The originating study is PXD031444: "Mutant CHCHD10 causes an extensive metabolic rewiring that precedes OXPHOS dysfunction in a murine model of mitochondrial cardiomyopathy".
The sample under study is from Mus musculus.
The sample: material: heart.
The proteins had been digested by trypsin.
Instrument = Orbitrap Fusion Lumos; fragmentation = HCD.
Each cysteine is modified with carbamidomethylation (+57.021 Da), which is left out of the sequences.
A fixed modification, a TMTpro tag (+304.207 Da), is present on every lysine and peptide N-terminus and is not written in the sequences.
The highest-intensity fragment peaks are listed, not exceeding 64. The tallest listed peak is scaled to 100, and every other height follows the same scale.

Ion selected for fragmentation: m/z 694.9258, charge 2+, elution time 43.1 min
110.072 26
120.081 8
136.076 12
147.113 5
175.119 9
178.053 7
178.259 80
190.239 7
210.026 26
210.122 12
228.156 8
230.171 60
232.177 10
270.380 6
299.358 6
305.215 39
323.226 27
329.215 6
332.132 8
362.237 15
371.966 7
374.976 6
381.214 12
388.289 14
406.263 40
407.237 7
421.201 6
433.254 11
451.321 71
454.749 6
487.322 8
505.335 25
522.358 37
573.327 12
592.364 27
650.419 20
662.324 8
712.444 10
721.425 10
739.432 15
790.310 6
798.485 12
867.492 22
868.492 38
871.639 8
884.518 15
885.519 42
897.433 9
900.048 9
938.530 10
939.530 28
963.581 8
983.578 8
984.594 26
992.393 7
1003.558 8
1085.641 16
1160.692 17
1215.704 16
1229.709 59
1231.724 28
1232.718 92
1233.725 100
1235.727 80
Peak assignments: y1 +K (451.321), y2 +A (522.358), y3 +Q (650.419), y5 +SF (884.518), b1 +T (406.263), b2 +V (505.335), b3 +S (592.364), b4 +F (739.432), b5 +Q (867.492), b6 +A (938.530), b2-H2O (487.322), b4-H2O (721.425), immonium F (120.081), whole tag (305.215)
Leading candidate: TVSFQAK (0.99)
Mods: only the fixed ones
Calculated monoisotopic mass: 1387.8320 Da
Precursor mass error: +3.6 ppm
Intensity explained: 25%
Cleavages seen: 6 of 6
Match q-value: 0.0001
Organism: Mus musculus